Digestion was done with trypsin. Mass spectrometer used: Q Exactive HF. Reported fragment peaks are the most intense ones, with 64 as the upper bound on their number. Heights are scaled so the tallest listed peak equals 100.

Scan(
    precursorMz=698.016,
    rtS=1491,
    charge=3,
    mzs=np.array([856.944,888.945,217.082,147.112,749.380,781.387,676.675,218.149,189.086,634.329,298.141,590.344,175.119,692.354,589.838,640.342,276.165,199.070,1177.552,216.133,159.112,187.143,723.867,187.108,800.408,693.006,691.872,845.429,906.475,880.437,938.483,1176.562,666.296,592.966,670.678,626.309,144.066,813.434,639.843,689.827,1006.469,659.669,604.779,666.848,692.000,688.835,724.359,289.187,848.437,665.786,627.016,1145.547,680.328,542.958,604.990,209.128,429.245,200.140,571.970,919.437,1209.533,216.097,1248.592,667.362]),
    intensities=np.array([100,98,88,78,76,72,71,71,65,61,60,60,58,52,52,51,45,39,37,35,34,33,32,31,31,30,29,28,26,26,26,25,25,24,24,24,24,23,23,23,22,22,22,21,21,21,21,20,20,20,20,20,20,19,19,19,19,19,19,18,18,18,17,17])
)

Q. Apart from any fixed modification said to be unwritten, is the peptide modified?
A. The answer is yes: oxidation on M17.

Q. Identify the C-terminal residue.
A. Lysine, written K.

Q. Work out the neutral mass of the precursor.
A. The value is 2091.026 Da, the product of (m/z − 1.00728) and 3.

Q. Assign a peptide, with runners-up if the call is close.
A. DTVSKDNGIRPSSLEQM(+15.99)AK
Confidence: confident

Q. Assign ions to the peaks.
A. 147.112: y1, 218.149: y2, 1006.469: y9, 666.848: y12^2, 723.867: y13^2, 781.387: y14^2, 845.429: y15^2, 888.945: y16^2, 592.966: y16^3, 938.483: y17^2, 659.669: y18^3, 217.082: b2, 800.408: b15^2, 200.140: y2-H2O, 429.245: y4-CH4SO, 1145.547: y10-NH3, 691.872: y13-CH4SO^2, 749.380: y14-CH4SO^2, 813.434: y15-CH4SO^2, 856.944: y16-CH4SO^2, 880.437: y16-NH3^2, 906.475: y17-CH4SO^2, 199.070: b2-H2O, 298.141: b3-H2O, 189.086: a2, 692.000: p-H2O^3, 692.354: p-NH3^3